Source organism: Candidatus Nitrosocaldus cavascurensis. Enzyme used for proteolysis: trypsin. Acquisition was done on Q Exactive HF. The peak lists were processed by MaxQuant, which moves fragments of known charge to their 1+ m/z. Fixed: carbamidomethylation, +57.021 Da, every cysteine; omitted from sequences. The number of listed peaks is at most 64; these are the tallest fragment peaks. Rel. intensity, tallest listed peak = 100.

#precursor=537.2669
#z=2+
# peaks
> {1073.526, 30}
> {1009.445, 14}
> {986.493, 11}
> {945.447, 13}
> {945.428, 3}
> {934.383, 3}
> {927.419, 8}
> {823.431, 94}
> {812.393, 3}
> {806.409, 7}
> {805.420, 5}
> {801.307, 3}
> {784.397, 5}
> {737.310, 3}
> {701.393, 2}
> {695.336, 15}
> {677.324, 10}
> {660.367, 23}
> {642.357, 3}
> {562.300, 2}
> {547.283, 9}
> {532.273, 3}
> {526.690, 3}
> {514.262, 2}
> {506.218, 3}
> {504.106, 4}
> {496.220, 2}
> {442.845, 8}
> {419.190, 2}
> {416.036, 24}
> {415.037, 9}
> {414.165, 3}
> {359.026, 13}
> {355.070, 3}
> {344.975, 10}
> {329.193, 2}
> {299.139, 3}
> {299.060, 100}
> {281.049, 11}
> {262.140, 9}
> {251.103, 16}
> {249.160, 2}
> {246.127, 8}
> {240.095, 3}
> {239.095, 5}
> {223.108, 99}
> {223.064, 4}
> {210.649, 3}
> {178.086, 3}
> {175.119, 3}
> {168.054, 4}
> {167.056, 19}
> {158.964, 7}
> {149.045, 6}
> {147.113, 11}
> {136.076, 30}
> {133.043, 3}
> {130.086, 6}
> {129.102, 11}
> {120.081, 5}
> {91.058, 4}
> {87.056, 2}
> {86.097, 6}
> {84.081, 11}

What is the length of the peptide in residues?
Length: 8 residues.

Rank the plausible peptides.
SYYIREDK
P(correct): 0.99

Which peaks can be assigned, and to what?
147.11: y1; 262.14: y2; 547.28: y4; 660.37: y5; 823.43: y6; 986.49: y7; 251.10: b2; 414.17: b3; 812.39: b6; 927.42: b7; 129.10: y1-H2O; 130.09: y1-NH3; 642.36: y5-H2O; 805.42: y6-H2O; 806.41: y6-NH3; 223.11: a2; 784.40: a6; 1073.53: parent; 514.26: int(IRED); 562.30: int(YIRE); 84.08: immonium K-NH3; 86.10: immonium L/I; 136.08: immonium Y

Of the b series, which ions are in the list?
b2, b3, b6 and b7.

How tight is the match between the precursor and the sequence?
Calc. m/z 537.2667, error +0.3 ppm.